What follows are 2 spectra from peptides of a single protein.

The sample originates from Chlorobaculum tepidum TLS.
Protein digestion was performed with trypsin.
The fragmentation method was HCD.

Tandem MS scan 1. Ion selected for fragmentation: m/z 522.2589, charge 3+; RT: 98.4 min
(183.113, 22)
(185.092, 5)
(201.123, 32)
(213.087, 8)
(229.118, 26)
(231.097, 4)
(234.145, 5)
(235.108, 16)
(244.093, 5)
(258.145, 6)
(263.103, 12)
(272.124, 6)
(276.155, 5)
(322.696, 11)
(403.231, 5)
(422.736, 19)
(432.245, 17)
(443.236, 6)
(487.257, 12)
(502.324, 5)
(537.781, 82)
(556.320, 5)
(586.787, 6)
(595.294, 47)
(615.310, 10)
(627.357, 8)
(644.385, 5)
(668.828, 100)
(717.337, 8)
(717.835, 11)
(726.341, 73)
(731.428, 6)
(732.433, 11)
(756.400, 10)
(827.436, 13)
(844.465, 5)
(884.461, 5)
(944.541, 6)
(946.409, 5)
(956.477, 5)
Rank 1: LDFDTEAEAIRER
P(correct): 99%
Fragment annotation: 201.123 is a2 | 213.087 is internal TE-H2O | 229.118 is b2 | 231.097 is internal TE | 235.108 is internal DF-CO | 263.103 is internal DF | 272.124 is internal AEA | 322.696 is y5²⁺ | 422.736 is y7²⁺ | 443.236 is y3-NH3 | 487.257 is y8²⁺ | 537.781 is y9²⁺ | 556.320 is y4-NH3 | 586.787 is y10-NH3²⁺ | 595.294 is y10²⁺ | 627.357 is y5-NH3 | 644.385 is y5 | 668.828 is y11²⁺ | 717.337 is y12-H2O²⁺ | 717.835 is y12-NH3²⁺ | 726.341 is y12²⁺ | 756.400 is y6-NH3 | 827.436 is y7-NH3 | 844.465 is y7 | 956.477 is y8-NH3

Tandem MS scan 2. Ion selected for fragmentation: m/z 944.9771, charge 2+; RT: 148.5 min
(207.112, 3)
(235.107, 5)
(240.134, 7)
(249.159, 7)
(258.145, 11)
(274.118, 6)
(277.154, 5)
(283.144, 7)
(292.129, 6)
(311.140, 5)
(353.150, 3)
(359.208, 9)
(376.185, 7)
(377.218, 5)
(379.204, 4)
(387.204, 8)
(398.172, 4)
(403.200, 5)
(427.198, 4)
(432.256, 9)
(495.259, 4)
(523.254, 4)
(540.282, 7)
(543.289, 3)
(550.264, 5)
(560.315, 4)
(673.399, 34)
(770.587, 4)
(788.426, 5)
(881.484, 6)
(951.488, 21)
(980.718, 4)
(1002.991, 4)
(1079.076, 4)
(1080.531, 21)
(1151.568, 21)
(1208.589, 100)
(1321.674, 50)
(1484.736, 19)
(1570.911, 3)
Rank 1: LGSFYLGAEYDLQSGLR
P(correct): 99%
Fragment annotation: 207.112 is internal SF-CO | 235.107 is internal SF | 240.134 is b3-H2O | 249.159 is internal YL-CO | 258.145 is b3 | 274.118 is internal GSF-H2O | 277.154 is internal YL | 283.144 is internal FY-CO | 292.129 is internal GSF | 311.140 is internal FY | 387.204 is b4-H2O | 398.172 is internal SFY | 432.256 is y4 | 543.289 is y5-NH3 | 550.264 is b5-H2O | 560.315 is y5 | 673.399 is y6 | 788.426 is y7 | 951.488 is y8 | 1080.531 is y9 | 1151.568 is y10 | 1208.589 is y11 | 1321.674 is y12 | 1484.736 is y13

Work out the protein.
Helicase HerA central domain-containing protein (CT1094, Q8KDF6).

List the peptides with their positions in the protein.
LGSFYLGAEYDLQSGLR (8-24), LDFDTEAEAIRER (166-178).

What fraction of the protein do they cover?
30 of 847 residues covered (4%).